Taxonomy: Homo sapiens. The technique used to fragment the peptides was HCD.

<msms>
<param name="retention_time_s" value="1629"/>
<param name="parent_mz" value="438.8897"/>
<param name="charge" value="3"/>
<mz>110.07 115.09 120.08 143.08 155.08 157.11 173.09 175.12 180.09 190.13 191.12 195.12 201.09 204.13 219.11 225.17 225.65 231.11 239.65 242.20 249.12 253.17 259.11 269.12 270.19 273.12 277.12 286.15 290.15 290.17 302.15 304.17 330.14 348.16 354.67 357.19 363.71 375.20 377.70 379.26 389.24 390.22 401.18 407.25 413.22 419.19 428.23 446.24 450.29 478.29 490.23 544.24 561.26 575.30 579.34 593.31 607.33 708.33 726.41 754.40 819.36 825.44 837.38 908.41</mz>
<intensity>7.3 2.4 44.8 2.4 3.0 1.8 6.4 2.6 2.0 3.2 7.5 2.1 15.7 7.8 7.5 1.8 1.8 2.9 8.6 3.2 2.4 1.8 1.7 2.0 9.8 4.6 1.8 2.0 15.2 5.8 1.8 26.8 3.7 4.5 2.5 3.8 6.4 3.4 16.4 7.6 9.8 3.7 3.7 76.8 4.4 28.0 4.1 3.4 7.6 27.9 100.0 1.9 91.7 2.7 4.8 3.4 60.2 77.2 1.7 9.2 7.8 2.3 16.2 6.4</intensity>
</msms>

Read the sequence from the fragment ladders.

The precursor ion at m/z 438.8897 carries charge 3+, so its neutral mass is 1313.647 Da.

Series: y; read from: C-terminus; start: water plus a proton (19.018):
y2 290.15: +271.13 = a gap, perhaps D + R
y3 419.19: +129.04 = E
y4 490.23: +71.04 = A
y5 561.26: +71.03 = A
y6 708.33: +147.07 = F
y7 837.38: +129.05 = E
y8 908.41: +71.03 = A
Mass difference, last y ion to MH+: 406.24 = residues left unassigned

b ladder as read from the N-terminus, with a proton (1.007) as the base:
b2 270.19: +269.18 = a gap, perhaps L/I + R
b3 407.25: +137.06 = H
b4 478.29: +71.04 = A
b5 607.33: +129.04 = E
b6 754.40: +147.07 = F
b7 825.44: +71.04 = A

Partial sequence: [269.18]HAEFAAE[271.13].

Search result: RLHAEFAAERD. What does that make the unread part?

269.18 = RL (calculated 269.185)
271.13 = RD (calculated 271.128)
Total: 1313.648 Da calculated, 1313.647 Da from the precursor.

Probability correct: 0.99
Ions assigned: 290.15: y(2); 419.19: y(3); 490.23: y(4); 561.26: y(5); 708.33: y(6); 354.67: y(6)(2+); 837.38: y(7); 908.41: y(8); 270.19: b(2); 407.25: b(3); 204.13: b(3)(2+); 478.29: b(4); 239.65: b(4)(2+); 607.33: b(5); 304.17: b(5)(2+); 754.40: b(6); 377.70: b(6)(2+); 825.44: b(7); 413.22: b(7)(2+); 273.12: y(2)-17; 401.18: y(3)-18; 544.24: y(5)-17; 819.36: y(7)-18; 253.17: b(2)-17; 389.24: b(3)-18; 390.22: b(3)-17; 195.12: b(3)-18(2+); 242.20: a(2); 379.26: a(3); 450.29: a(4); 579.34: a(5); 115.09: internal AA-28; 143.08: internal AA; 173.09: internal AE-28; 191.12: internal FA-28; 201.09: internal AE; 219.11: internal FA; 249.12: internal EF-28; 259.11: internal EF-18; 277.12: internal EF; 286.15: internal ER; 330.14: internal AEF-18; 348.16: internal AEF; 357.19: internal AER; 428.23: internal AAER; 110.07: imm(H); 120.08: imm(F)